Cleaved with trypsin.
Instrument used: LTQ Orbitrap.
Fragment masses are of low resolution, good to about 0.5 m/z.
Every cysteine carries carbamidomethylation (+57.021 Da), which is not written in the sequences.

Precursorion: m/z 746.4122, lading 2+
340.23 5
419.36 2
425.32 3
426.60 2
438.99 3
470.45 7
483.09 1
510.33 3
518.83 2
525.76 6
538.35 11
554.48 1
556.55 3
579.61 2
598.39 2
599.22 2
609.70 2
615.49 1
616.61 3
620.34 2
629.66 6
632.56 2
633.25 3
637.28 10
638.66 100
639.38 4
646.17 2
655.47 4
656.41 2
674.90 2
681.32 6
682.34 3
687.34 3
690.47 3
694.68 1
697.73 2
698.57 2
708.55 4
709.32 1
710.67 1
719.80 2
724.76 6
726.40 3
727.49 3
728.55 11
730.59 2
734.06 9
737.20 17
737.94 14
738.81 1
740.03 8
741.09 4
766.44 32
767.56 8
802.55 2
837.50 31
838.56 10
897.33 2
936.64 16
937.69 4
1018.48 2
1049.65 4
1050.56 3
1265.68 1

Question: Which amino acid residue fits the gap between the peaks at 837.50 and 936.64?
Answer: Taking the difference yields 99.14, in agreement with valine (V), residue mass 99.07.

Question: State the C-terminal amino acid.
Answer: Arginine [R].

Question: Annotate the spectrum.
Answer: 419.36: y8++, 425.32: b4-H2O, 470.45: y4, 538.35: b5-H2O, 598.39: y5, 637.28: b6-H2O, 638.66: y12++, 655.47: b6, 726.40: b7, 737.20: p-H2O++, 766.44: y7, 767.56: y7 isotope, 837.50: y8, 838.56: y8 isotope, 936.64: y9, 937.69: y9 isotope, 1049.65: y10, 1050.56: y10 isotope

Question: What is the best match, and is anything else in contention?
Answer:
1. SEPELVAPAKPTPR: 0.99

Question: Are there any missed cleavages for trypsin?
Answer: None.

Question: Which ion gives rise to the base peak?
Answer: You are looking at y12++ at m/z 638.66, which corresponds to the last 12 residues (PELVAPAKPTPR), charge 2+.